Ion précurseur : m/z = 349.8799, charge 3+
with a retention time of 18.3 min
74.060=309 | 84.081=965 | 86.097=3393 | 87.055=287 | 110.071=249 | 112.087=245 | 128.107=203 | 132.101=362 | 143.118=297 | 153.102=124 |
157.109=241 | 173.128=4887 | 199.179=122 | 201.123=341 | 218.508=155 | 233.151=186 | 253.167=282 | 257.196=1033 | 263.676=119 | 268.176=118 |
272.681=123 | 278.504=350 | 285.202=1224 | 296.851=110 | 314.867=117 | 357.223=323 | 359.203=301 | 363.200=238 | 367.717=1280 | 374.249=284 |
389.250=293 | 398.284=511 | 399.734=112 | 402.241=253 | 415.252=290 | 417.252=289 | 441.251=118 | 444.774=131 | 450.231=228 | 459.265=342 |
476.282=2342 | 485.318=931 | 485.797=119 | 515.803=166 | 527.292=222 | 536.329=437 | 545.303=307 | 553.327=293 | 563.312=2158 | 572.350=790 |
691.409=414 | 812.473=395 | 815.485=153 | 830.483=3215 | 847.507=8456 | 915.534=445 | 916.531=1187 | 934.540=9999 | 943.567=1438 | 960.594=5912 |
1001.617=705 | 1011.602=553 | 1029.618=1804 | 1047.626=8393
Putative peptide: SIRKSSRTL
Match confidence: near certain
Modified residues: none
Elemental formula: C43H82N16O14
Theoretical neutral mass: 1046.6196 Da
Error: -1.7 ppm
Intensity explained: 69%
Cleavages seen: 8 of 8
Source protein: Tumor necrosis factor receptor superfamily member 21 (TNFRSF21, O75509)
Neutral mass: 1046.618 Da
Order not shown by the fragments: none
Fragment matches: y7 = 847.51, precursor = 1047.63, y8 = 960.59, a2 = 173.13, L/I immonium = 86.10, y7-NH3 = 830.48, y4 = 476.28, y5 = 563.31, y8-NH3 = 943.57, int. RK = 285.20, b8 = 916.53, K-NH3 immonium = 84.08, b4 = 485.32, b5 = 572.35, int. IRK = 398.28, y6 = 691.41, y1 = 132.10, int. RKSS = 459.27, b2 = 201.12, b3 = 357.22, T immonium = 74.06, y5-H2O = 545.30, y3 = 389.25, y7-H2O 2+ = 415.25, R-NH3 immonium = 112.09, y2 = 233.15, b7 = 815.49, b7-NH3 2+ = 399.73

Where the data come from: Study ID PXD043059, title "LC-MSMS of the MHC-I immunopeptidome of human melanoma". Sample origin: Homo sapiens. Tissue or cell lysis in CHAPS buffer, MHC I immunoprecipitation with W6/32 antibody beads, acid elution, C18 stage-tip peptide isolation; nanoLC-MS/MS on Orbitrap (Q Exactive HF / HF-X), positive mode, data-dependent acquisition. Digestion enzyme: none used.